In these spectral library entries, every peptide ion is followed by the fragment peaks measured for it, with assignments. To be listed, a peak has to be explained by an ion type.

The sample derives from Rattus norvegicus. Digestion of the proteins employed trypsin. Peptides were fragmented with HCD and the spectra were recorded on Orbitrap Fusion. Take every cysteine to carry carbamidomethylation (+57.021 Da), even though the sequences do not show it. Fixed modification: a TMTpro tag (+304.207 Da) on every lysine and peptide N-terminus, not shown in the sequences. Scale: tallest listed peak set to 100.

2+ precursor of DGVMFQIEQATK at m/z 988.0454
451.3198[100] "y1+"
576.3309[90] "b3+"
420.2414[78] "b1+"
707.3709[69] "b4+"
552.3672[69] "y2+"
305.2144[52] "tag ion"
477.2626[48] "b2+"
548.3361[44] "a3+"
854.4387[39] "b5+"
982.4969[39] "b6+"
623.4042[35] "y3+"
880.5045[29] "y5+"
1225.6249[23] "b8+ M+1"
751.4622[22] "y4+"
1096.5830[19] "b7+ M+1"
1224.6229[15] "b8+"
1095.5795[15] "b7+"
993.5873[15] "y6+"
826.4442[11] "a5+"
449.2679[11] "a2+"
407.1744[10] "MFQ internal"
734.4352[10] "y4-NH3+"
954.5027[9] "a6+"
120.0809[9] "immonium F"
534.3570[9] "y2-H2O+"
276.1345[9] "FQ internal"
1352.6824[8] "b9+"
Confidence: high

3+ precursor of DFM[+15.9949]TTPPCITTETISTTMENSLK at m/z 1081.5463
451.3197[100] "y1+"
852.4415[98] "b5-CH4SO+"
420.2412[36] "b1+"
765.4786[31] "y4+"
564.4036[30] "y2+"
651.4355[28] "y3+"
355.1432[26] "PPC internal"
894.5211[22] "y5+"
468.2273[20] "PPCI internal"
305.2142[20] "tag ion"
1314.6891[18] "y9+"
1025.5625[15] "y6+"
569.2747[14] "PPCIT internal"
1126.6080[11] "y7+"
567.3095[11] "b2+"
1206.5758[11] "b8-CH4SO+"
1319.6604[9] "b9-CH4SO+"
1227.6569[8] "y8+"
751.3932[6] "b4-CH4SO+"
Confidence: high

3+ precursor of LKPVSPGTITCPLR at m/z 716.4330
1297.6921[100] "y12+"
425.8040[57] "b2++"
1014.5396[47] "y9+"
418.2987[46] "b1+"
567.3803[39] "b5++"
305.2146[37] "tag ion"
175.1191[31] "y1+"
1101.5718[30] "y10+"
523.8646[23] "b4++"
368.2296[18] "y3-NH3+"
694.9414[18] "b8++"
865.5007[17] "y13++"
390.3039[16] "a1+"
917.4876[12] "y8+"
385.2560[11] "y3+"
646.3339[11] "y5+"
850.6010[8] "b2+"
545.2857[7] "y4+"
183.1492[7] "PL-CO internal"
211.1442[6] "PL internal"
759.4183[6] "y6+"
197.1284[6] "PV internal"
997.5158[6] "y9-NH3+"
1200.6384[6] "y11+"
528.2595[5] "y4-NH3+"
158.0923[5] "y1-NH3+"
685.9349[5] "b8-H2O++"
860.4639[5] "y7+"
644.4167[5] "b7++"
Confidence: high

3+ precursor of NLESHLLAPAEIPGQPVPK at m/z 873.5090
548.3726[100] "y2+"
443.2410[46] "b5++"
499.7831[43] "b6++"
556.3250[23] "b7++"
744.4938[22] "y4+"
591.8435[22] "b8++"
283.1400[21] "PGQ internal"
748.4161[19] "b4+"
298.1397[16] "PAE internal"
885.4747[13] "b5+"
434.2362[12] "b5-H2O++"
1111.6429[12] "b7+"
1182.6802[10] "b8+"
661.3840[10] "b3+"
1026.6263[10] "y7+"
998.5588[10] "b6+"
451.3199[9] "y1+"
411.2237[6] "PAEI internal"
169.0971[6] "AP internal"
740.9118[6] "b11++ M+1"
274.6898[6] "y2++"
380.1928[5] "PGQP internal"
740.4104[5] "b11++"
169.1335[5] "PV-CO internal"
730.4056[4] "b4-H2O+"
479.2611[4] "PGQPV internal"
305.2143[4] "tag ion"
419.2574[4] "b1+"
197.1284[3] "PV internal"
369.1768[3] "APAE internal"
532.3413[3] "b2+"
647.4411[3] "y3+"
141.1023[3] "AP-CO internal"
857.4793[3] "a5+"
675.8889[3] "b10++"
451.2663[2] "SHLL internal"
867.4651[2] "b5-H2O+"
155.0814[2] "PG internal"
855.5266[2] "y5-NH3+"
970.5643[2] "y16-H2O++"
1009.6017[2] "y7-NH3+"
929.5724[1] "y6+"
1480.8160[1] "b11+ M+1"
251.1501[1] "HL internal"
1479.8145[1] "b11+"
Confidence: high

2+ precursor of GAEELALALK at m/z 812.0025
451.3201[100] "y1+"
875.4794[71] "b6+"
691.3583[67] "b4+"
988.5624[66] "b7+"
1059.6006[56] "b8+"
564.4042[55] "y2+"
804.4425[54] "b5+"
305.2146[53] "tag ion"
635.4409[47] "y3+"
562.3158[32] "b3+"
748.5255[25] "y4+"
819.5623[22] "y5+"
362.2363[19] "b1+"
1172.6844[17] "b9+"
433.2727[14] "b2+"
663.3635[10] "a4+"
776.4488[10] "a5+"
932.6459[8] "y6+"
405.2773[6] "a2+"
618.4139[5] "y3-NH3+"
185.1286[5] "LA internal"
Confidence: high